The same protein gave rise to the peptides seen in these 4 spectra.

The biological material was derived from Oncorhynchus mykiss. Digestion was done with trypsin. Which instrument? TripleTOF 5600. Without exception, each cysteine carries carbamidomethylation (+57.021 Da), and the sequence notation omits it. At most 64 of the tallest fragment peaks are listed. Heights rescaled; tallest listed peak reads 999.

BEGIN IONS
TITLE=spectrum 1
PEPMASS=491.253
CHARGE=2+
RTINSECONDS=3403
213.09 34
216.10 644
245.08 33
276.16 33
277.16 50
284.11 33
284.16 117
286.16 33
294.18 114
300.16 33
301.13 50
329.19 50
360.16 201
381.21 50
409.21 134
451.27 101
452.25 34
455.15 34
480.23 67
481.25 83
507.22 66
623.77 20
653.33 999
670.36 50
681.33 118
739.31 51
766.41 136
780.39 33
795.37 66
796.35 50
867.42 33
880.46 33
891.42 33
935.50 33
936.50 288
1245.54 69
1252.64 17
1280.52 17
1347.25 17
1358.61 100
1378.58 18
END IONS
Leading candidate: TNIPFDFK, probability 0.99
What each peak is: 294.18 = y(2), 409.21 = y(3), 653.33 = y(5), 766.41 = y(6), 880.46 = y(7), 216.10 = b(2), 507.22 = int. PFDF

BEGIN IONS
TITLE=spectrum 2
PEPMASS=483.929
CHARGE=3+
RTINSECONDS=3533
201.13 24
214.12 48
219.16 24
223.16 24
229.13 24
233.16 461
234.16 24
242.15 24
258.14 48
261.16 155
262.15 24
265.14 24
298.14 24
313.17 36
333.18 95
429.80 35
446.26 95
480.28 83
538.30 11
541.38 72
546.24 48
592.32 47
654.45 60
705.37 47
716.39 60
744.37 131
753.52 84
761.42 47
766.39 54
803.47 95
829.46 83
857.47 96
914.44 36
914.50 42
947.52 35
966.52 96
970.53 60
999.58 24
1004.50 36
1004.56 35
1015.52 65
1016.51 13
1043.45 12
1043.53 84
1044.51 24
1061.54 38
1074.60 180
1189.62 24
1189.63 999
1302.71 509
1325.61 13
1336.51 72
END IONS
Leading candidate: FLDDRPFIIGEK, probability 0.99
What each peak is: 333.18 = y(3), 446.26 = y(4), 803.47 = y(7), 480.28 = y(8) 2+, 1074.60 = y(9), 1189.62 = y(10), 1302.71 = y(11), 261.16 = b(2), 744.37 = b(6), 258.14 = y(2)-H2O, 233.16 = a(2)

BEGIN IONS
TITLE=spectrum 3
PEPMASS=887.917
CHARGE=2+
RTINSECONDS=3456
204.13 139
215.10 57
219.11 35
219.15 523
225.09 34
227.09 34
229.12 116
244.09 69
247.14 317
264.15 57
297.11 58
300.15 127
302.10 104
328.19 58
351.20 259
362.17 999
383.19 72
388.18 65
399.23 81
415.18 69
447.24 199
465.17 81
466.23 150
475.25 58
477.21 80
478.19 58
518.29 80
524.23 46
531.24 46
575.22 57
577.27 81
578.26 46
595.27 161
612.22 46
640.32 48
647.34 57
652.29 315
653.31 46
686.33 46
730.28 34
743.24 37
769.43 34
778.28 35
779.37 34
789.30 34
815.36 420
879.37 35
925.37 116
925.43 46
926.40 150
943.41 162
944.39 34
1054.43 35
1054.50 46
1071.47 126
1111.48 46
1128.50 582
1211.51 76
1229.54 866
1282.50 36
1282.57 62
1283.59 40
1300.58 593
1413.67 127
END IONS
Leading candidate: FVDLATGQQYGEDFGK, probability 0.99
What each peak is: 204.13 = y(2), 351.20 = y(3), 466.23 = y(4), 595.27 = y(5), 652.29 = y(6), 815.36 = y(7), 943.41 = y(8), 1071.47 = y(9), 1128.50 = y(10), 1229.54 = y(11), 1300.58 = y(12), 1413.67 = y(13), 247.14 = b(2), 362.17 = b(3), 475.25 = b(4), 647.34 = b(6), 577.27 = y(5)-H2O, 926.40 = y(8)-NH3, 1054.43 = y(9)-NH3, 1111.48 = y(10)-NH3, 1211.51 = y(11)-H2O, 1282.57 = y(12)-H2O, 219.15 = a(2), 300.15 = int. DLA, 328.19 = int. VDL, 477.21 = int. GQQY

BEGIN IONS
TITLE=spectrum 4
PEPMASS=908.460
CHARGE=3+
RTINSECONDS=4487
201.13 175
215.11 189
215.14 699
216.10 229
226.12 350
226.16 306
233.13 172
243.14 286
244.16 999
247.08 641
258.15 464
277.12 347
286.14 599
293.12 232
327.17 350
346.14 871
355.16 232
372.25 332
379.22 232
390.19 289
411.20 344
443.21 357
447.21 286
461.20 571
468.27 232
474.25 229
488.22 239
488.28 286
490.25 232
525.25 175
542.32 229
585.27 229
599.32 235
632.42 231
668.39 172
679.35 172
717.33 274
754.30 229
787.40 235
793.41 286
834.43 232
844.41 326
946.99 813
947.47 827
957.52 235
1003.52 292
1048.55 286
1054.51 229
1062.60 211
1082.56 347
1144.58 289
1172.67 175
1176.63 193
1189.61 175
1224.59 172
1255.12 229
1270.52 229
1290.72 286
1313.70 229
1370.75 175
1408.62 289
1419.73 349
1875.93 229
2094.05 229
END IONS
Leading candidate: TIMDVASLPQTFENNGMLEFLKPK, probability 0.99
What each peak is: 244.16 = y(2), 372.25 = y(3), 632.42 = y(5), 1062.60 = y(9), 1176.63 = y(10), 1419.73 = y(12), 834.43 = y(14) 2+, 946.99 = y(16) 2+, 1003.52 = y(17) 2+, 1082.56 = y(19) 2+, 1189.61 = y(21) 2+, 793.41 = y(21) 3+, 1255.12 = y(22) 2+, 215.14 = b(2), 461.20 = b(4), 226.16 = y(2)-H2O, 1875.93 = y(16)-NH3, 327.17 = int. PQT, 346.14 = int. MDV

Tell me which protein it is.
glutathione transferase (gstt1a, A0A060WR63).

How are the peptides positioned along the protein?
TNIPFDFK (24-31), FVDLATGQQYGEDFGK (32-47), FLDDRPFIIGEK (153-164), TIMDVASLPQTFENNGMLEFLKPK (215-238).

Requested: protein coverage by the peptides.
25% of the sequence (60 out of 244 residues).